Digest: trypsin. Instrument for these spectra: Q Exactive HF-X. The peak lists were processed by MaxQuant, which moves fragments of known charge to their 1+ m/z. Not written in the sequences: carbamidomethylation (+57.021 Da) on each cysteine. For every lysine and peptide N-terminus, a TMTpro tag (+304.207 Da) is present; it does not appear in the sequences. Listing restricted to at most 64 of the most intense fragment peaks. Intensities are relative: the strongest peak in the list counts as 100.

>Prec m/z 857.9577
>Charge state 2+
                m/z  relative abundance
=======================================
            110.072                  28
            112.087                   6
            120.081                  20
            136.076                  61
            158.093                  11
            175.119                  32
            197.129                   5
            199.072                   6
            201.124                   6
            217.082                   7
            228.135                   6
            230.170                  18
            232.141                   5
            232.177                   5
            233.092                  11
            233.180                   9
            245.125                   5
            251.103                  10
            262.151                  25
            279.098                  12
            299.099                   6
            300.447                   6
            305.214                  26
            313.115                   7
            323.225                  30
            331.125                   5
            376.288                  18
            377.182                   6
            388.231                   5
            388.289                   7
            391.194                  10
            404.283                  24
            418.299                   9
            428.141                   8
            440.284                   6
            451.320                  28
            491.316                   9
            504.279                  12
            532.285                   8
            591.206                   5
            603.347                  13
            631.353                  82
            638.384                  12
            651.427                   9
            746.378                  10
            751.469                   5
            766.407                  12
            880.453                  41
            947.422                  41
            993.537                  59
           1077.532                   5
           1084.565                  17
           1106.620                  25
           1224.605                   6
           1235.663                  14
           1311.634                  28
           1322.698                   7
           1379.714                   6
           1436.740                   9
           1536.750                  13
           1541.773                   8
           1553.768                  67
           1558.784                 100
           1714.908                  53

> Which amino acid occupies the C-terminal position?
Residue: arginine (R).

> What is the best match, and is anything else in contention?
VSFLW(diox)DVGSGVGR (90%)

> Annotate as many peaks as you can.
y1 at 175.119, y2 at 232.141, y4 at 388.231, y6 at 532.285, y7 at 631.353, y8 at 746.378, y10 at 1077.532, y11 at 1224.605, y12 at 1311.634, b1 at 404.283, b2 at 491.316, b3 at 638.384, b4 at 751.469, b6 at 1084.565, y1-17 at 158.093, y9-17 at 947.422, a1 at 376.288, parent at 1714.908, immonium R-17 at 112.087, immonium F at 120.081, intact tag at 305.214

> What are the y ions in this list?
y1, y2, y4, y6, y7, y8, y10, y11 and y12.